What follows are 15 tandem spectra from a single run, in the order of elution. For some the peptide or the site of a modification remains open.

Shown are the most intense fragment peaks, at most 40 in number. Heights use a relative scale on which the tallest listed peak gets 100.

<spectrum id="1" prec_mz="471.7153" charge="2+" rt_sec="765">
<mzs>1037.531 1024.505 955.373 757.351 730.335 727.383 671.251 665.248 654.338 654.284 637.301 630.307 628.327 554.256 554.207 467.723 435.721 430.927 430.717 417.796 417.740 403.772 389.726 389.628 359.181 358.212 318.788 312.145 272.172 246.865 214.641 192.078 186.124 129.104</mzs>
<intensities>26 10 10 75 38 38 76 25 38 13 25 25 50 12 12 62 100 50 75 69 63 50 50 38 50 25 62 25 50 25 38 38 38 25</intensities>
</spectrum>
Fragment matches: none made
Likeliest peptide: no reliable match
Neutral mass: 941.416 Da

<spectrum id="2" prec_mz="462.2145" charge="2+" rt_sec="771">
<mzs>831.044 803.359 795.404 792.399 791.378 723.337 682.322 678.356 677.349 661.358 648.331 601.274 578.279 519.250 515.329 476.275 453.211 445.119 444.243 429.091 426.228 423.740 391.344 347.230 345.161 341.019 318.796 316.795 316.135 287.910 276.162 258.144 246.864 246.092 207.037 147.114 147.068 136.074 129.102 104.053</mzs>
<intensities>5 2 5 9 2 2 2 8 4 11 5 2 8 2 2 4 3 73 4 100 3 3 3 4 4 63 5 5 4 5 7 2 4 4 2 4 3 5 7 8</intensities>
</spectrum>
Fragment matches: none made
Likeliest peptide: no confident match
Neutral mass: 922.414 Da

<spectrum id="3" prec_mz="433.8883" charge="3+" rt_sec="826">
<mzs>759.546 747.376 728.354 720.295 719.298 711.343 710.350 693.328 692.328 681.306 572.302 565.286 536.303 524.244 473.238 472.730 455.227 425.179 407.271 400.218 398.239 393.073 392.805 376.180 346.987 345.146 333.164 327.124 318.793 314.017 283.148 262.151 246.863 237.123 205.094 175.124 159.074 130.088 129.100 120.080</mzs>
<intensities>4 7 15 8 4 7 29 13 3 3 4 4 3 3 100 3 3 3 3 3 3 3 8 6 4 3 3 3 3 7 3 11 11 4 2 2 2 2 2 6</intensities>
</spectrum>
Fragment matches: y(1)-H2O = 129.100; y(1)-NH3 = 130.088; y(4)++ = 237.123; y(3) = 376.180; y(4)-H2O = 455.227; y(4) = 473.238; y(5) = 572.302; b(6)-H2O = 710.350; b(6)-NH3 = 711.343; b(6) = 728.354
Likeliest peptide: ELKENNVPNDK [70%]
Neutral mass: 1298.643 Da

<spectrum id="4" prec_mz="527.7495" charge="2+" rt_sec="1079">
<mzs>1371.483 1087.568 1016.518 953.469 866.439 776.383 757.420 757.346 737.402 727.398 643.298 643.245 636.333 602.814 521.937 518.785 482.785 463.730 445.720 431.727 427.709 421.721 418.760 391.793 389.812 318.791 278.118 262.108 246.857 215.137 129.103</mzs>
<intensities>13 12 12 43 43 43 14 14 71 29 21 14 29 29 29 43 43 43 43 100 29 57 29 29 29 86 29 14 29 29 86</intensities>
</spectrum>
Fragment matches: none made
Likeliest peptide: unassigned
Neutral mass: 1053.484 Da

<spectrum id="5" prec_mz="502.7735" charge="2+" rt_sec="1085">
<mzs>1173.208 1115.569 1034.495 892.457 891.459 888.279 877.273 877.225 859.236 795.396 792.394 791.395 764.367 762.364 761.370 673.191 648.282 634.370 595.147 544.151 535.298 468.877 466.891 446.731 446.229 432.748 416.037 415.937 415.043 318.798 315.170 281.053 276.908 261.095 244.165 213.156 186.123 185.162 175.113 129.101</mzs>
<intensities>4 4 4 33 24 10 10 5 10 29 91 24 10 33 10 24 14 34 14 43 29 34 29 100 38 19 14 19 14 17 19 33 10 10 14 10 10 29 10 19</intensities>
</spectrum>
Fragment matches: y(1)-H2O = 129.101; y(2) = 244.165; y(8)++ = 446.229; y(5) = 535.298; y(6) = 634.370; b(7) = 761.370; y(8) = 891.459
Likeliest peptide: IPC[Carbamidomethyl]VGPHPK [60%]
Neutral mass: 1003.532 Da

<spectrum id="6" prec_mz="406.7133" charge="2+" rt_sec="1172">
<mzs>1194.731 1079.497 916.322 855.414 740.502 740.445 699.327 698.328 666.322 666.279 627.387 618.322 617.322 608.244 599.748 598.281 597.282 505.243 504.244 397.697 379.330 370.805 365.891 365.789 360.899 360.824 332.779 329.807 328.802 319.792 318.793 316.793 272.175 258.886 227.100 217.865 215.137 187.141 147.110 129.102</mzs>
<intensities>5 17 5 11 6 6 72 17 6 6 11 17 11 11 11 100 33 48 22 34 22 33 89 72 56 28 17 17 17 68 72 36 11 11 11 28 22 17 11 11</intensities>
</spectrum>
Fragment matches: y(1)-H2O = 129.102; y(1) = 147.110; a(2) = 187.141; b(2) = 215.137; prec-H2O++ = 397.697; y(5) = 598.281; b(6) = 666.322; y(6) = 699.327
Likeliest peptide: ITNSYSK [30%]
Neutral mass: 811.412 Da

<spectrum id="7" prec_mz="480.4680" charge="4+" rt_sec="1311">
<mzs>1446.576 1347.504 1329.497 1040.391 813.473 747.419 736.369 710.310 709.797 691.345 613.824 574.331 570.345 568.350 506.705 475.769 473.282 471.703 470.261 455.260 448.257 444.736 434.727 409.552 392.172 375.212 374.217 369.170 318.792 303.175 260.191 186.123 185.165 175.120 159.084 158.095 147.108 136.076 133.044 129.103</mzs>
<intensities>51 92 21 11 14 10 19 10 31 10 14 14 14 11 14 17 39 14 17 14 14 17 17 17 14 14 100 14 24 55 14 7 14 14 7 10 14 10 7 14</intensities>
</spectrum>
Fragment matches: Imm-C(cam) = 133.044; Imm-Y = 136.076; y(1)-NH3 = 158.095; y(1) = 175.120; y(3) = 303.175; y(4) = 374.217; y(5) = 473.282; b(9) = 1040.391; b(12)-H2O = 1329.497; b(12) = 1347.504; b(13) = 1446.576
Likeliest peptide: GSC[Carbamidomethyl]C[Carbamidomethyl]GHHMIYSGVVAGAR [90%]
Monoisotopic mass: 1917.8396 Da
Neutral mass: 1917.843 Da

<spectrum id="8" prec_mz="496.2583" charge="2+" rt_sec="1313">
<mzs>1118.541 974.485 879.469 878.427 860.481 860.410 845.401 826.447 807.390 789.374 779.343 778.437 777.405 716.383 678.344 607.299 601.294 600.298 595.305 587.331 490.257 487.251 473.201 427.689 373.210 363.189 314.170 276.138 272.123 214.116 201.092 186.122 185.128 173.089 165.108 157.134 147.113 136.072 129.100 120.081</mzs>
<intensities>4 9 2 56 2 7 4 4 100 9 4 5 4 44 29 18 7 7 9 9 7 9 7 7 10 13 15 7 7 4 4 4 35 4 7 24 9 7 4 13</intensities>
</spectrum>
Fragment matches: y(1)-H2O = 129.100; y(1) = 147.113; a(2) = 157.134; b(2) = 185.128; int. AEA = 272.123; b(3) = 314.170; y(3) = 363.189; prec-H2O++ = 487.251; y(6) = 678.344; y(7)-H2O = 789.374; y(7) = 807.390; b(8) = 845.401; y(8)-H2O = 860.410; y(8) = 878.427
Likeliest peptide: IAEAMISEK [80%]
Neutral mass: 990.502 Da

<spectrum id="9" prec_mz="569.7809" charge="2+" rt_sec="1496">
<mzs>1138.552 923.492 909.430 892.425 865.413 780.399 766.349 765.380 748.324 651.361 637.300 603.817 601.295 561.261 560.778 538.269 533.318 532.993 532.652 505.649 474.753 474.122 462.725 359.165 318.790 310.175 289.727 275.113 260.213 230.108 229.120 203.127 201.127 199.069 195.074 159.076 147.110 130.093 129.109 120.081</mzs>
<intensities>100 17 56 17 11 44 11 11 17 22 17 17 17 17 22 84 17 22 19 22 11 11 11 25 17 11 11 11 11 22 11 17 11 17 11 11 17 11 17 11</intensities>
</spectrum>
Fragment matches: y(1) = 147.110; y(2) = 310.175; y(4) = 538.269; prec-H2O++ = 560.778; prec-NH3++ = 561.261; y(5) = 651.361; y(6) = 780.399; y(7)-NH3 = 892.425; y(7) = 909.430
Likeliest peptide: TQEEIPMYK [90%]
Monoisotopic mass: 1137.5376 Da
Source protein: Protein WEAK CHLOROPLAST MOVEMENT UNDER BLUE LIGHT 1 like (CEY00_Acc23735, A0A2R6Q035)
Position in protein: 311-319
Protein's organism: Actinidia chinensis
Neutral mass: 1137.547 Da

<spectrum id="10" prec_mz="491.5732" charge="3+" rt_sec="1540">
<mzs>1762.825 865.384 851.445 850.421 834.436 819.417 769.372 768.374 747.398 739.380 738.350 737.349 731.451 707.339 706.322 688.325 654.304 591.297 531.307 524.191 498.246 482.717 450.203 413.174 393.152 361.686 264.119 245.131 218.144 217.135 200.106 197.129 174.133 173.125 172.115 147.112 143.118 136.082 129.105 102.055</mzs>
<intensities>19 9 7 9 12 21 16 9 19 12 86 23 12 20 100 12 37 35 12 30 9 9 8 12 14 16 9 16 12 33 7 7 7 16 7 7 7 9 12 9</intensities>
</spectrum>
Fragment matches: Imm-E = 102.055; y(1) = 147.112; y(5) = 591.297; b(6) = 654.304; y(6) = 706.322; b(8)-NH3 = 865.384
Likeliest peptide: GSHMLQIDVDTEK [90%]
Monoisotopic mass: 1471.6977 Da
Source protein: Selenium-binding protein (CEY00_Acc00141, A0A2R6S083)
Position in protein: 358-370
Protein's organism: Actinidia chinensis
Neutral mass: 1471.698 Da

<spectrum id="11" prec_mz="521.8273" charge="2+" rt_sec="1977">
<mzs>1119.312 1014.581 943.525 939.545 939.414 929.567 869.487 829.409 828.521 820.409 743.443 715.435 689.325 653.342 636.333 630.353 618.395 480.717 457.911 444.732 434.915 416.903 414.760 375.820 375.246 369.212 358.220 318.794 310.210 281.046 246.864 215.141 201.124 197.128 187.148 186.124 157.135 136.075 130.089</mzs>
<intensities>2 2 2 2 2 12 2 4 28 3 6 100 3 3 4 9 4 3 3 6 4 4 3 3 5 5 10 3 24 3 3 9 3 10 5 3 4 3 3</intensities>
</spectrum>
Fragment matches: y(1)-NH3 = 130.089; b(2)-H2O = 197.128; int. IS = 201.124; b(2) = 215.141; b(3)-H2O = 310.210; y(7)++ = 358.220; int. IPSA = 369.212; y(8)++ = 414.760; y(7) = 715.435; y(8) = 828.521; y(9) = 929.567
Likeliest peptide: ITIPSALISK [60%]
Neutral mass: 1041.640 Da

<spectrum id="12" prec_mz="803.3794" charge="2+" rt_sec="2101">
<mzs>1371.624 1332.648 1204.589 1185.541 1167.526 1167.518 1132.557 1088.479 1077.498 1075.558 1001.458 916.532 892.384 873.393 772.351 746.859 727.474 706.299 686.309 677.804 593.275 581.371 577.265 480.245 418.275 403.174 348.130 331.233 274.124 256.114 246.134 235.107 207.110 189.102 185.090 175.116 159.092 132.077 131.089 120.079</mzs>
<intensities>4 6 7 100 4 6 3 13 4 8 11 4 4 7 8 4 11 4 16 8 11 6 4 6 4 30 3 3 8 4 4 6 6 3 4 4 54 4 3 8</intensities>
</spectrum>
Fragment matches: none made
Likeliest peptide: not identified
Neutral mass: 1604.744 Da

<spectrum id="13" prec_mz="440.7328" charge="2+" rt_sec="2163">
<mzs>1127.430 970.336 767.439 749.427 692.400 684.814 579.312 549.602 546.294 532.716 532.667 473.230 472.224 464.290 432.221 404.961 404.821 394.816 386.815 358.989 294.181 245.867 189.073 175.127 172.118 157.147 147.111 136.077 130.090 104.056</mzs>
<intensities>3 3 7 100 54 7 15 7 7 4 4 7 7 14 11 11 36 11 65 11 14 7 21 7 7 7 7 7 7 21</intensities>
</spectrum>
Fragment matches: y(1) = 147.111; b(2) = 189.073; y(2) = 294.181; prec-NH3++ = 432.221; y(4) = 464.290; y(5) = 579.312; y(6) = 692.400; y(7) = 749.427
Likeliest peptide: MGLDGLFK [98%]
Monoisotopic mass: 879.4524 Da
Source protein: HSP-interacting protein (CEY00_Acc22463, A0A2R6Q2K5)
Position in protein: 573-580
Protein's organism: Actinidia chinensis
Neutral mass: 879.451 Da

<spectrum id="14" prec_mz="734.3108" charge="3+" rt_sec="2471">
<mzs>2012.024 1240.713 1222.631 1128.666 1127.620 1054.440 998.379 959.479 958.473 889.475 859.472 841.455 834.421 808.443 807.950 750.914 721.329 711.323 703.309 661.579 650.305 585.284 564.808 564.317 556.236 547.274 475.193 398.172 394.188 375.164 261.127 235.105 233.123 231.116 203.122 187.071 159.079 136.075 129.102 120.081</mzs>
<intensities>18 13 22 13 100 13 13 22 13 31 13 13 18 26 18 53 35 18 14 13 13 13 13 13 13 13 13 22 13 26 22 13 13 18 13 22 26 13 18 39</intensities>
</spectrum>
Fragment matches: none made
Likeliest peptide: no reliable match
Neutral mass: 2199.911 Da

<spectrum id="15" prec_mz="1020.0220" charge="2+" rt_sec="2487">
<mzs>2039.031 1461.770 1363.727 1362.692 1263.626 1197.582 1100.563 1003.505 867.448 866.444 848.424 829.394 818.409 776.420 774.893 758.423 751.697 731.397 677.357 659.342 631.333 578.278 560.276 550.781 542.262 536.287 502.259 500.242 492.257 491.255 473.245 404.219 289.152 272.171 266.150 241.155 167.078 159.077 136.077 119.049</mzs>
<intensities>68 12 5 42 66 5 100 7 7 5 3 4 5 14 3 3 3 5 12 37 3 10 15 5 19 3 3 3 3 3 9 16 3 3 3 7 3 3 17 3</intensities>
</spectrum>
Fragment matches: none made
Likeliest peptide: no peptide assigned
Neutral mass: 2038.029 Da

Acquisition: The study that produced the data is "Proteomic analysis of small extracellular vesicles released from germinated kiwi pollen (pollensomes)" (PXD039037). The sample was taken from Actinidia chinensis. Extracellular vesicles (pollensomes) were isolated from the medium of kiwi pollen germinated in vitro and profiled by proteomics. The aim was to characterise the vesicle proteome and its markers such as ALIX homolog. Conditions of this sample: material: extracellular vesicles from pollen; treatment: germinated pollen; medium: germination medium (10% sucrose, boric acid, calcium nitrate). Peptides were generated by digestion with trypsin. Which instrument? TripleTOF 6600.